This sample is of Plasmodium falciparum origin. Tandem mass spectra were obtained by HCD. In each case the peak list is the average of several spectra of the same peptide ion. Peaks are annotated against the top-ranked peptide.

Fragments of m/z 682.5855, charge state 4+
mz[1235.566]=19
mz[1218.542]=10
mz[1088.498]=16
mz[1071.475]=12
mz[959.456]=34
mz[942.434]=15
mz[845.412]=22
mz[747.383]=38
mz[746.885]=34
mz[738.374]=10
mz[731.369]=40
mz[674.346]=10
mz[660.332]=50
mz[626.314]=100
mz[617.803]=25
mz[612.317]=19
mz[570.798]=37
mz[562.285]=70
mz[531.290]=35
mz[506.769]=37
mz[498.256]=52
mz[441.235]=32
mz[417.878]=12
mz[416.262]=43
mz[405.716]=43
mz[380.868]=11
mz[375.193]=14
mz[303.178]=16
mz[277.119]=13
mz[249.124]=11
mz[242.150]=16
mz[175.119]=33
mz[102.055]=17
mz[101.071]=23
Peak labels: 101.071 -> immonium Q, 102.055 -> immonium E, 175.119 -> y1, 242.150 -> int QL, 249.124 -> int FE-CO, 277.119 -> int FE, 303.178 -> b2, 405.716 -> b6 2+, 416.262 -> y3, 441.235 -> b7 2+, 498.256 -> b8 2+, 531.290 -> y4, 562.285 -> b9 2+, 617.803 -> b10-NH3 2+, 626.314 -> b10 2+, 660.332 -> y5, 674.346 -> b11-NH3 2+, 731.369 -> y6, 738.374 -> b12-NH3 2+, 746.885 -> b12 2+, 747.383 -> b12 2+ 13C, 845.412 -> y7, 942.434 -> y8-NH3, 959.456 -> y8, 1071.475 -> y9-NH3, 1088.498 -> y9, 1218.542 -> y10-NH3, 1235.566 -> y10
Leading candidate: [iTRAQ4plex]-GTQLHEANQQLQFENNAEDLQR
Match confidence: 0.99
Also possible: none close
Elemental formula: C111[13C]3H179N36[15N]O41